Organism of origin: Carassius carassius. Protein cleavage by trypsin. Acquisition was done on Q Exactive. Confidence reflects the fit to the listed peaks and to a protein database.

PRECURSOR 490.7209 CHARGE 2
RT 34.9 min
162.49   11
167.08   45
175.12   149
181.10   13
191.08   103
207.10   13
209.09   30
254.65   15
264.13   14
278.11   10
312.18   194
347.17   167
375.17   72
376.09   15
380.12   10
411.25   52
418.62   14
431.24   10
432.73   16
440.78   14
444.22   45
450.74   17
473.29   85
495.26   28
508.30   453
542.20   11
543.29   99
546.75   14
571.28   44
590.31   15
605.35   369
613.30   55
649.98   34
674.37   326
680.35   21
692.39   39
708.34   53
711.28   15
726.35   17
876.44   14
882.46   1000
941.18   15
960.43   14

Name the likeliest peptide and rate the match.
- (pyro)-QPS(ph)PPVHR: near certain, 99%

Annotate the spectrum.
y1 (175.12), y2 (312.18), y3 (411.25), y4 (508.30), y4²⁺ (254.65), y5 (605.35), b2 (209.09), b3 (376.09), y6-H3PO4 (674.37), b2-H2O (191.08), b3-H3PO4 (278.11), b4-H3PO4 (375.17), b6-H3PO4 (571.28), b7-H3PO4 (708.34), a2 (181.10), int PPVH (431.24)

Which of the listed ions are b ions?
b2 and b3.

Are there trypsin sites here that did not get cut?
No.